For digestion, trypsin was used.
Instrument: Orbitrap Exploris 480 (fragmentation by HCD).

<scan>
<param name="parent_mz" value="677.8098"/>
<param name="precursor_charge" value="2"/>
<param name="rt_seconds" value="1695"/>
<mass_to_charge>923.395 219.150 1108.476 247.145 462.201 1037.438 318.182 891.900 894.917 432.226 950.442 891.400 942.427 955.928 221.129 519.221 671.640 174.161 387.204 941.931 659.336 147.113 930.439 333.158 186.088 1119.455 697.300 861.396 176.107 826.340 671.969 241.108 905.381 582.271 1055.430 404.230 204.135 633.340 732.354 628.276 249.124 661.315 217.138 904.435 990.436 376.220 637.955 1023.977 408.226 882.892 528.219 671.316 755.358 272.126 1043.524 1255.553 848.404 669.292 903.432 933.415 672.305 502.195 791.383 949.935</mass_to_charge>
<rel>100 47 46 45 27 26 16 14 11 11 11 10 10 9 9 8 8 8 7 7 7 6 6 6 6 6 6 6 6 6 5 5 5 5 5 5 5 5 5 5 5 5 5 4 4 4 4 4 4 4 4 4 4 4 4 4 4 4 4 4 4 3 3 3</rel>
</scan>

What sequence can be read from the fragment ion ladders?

For the precursor at m/z 677.8098 in charge state 2+, the neutral mass is 1353.605 Da.

The y series is read from the C-terminus and starts from water plus a proton (19.018):
y1 147.113: +128.095 = K
y2 204.135: +57.022 = G
y4 408.226: +204.091 = possibly F + G (order not shown)
y6 582.271: +174.045 = a gap consistent with S + S
y7 697.300: +115.029 = D
y8 826.340: +129.040 = E
y9 923.395: +97.055 = P
y10 1037.438: +114.043 = N
y11 1108.476: +71.038 = A
y12 1255.553: +147.077 = F
Subtracting the last y ion from MH+: 99.06 = V

b ions: N-terminus first, starting mass one proton (1.007):
b2 247.145: +246.138 = possibly F + V (order not shown)
b3 318.182: +71.037 = A
b4 432.226: +114.044 = N

That gives VFANPED<gap 174.045><gap 204.091>GK; these steps do not settle the rest.

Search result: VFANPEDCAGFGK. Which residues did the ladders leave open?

The gap of 174.045 is CA, calculated 174.046.
The gap of 204.091 is GF, calculated 204.090.
The peptide's calculated mass is 1353.602 Da.

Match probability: 99%
Labelled peaks: y1 147.11, internal AN 186.09, y2 204.14, a2 219.15, b2 247.15, b3 318.18, internal FAN 333.16, a4 404.23, y4 408.23, b4 432.23, y9++ 462.20, y10++ 519.22, y6 582.27, y12++ 628.28, precursor-NH3++ 669.29, y7 697.30, y8 826.34, y9-H2O 905.38, y9 923.40, y10 1037.44, y11 1108.48, y12 1255.55